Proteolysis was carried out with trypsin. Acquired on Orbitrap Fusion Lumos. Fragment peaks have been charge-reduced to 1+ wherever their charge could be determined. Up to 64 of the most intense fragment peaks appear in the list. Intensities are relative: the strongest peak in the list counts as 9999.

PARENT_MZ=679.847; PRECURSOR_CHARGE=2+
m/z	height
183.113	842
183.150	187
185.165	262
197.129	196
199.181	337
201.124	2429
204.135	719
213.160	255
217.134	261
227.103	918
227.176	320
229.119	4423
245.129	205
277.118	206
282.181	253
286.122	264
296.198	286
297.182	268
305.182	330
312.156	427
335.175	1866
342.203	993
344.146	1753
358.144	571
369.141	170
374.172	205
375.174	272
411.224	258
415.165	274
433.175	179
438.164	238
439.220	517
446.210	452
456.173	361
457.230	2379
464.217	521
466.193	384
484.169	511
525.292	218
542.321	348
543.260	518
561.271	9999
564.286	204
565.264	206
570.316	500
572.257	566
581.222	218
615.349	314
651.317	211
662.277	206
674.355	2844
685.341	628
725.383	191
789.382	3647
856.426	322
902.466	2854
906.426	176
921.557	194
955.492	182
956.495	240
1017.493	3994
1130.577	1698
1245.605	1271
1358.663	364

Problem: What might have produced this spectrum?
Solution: LDLDLDIPEMGK, probability 99%

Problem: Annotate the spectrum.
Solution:
y5	561.271
b2	229.119
y9	1017.493
y7	789.382
y8	902.466
y6	674.355
a2	201.124
b4	457.230
y3	335.175
int DLD	344.146
y10	1130.577
y11	1245.605
b3	342.203
int PE	227.103
y2	204.135
b6	685.341
int PEM	358.144
y4	464.217
y5-H2O	543.260
b4-H2O	439.220
b5	570.316
y4-H2O	446.210
a5	542.321
int PEMG	415.165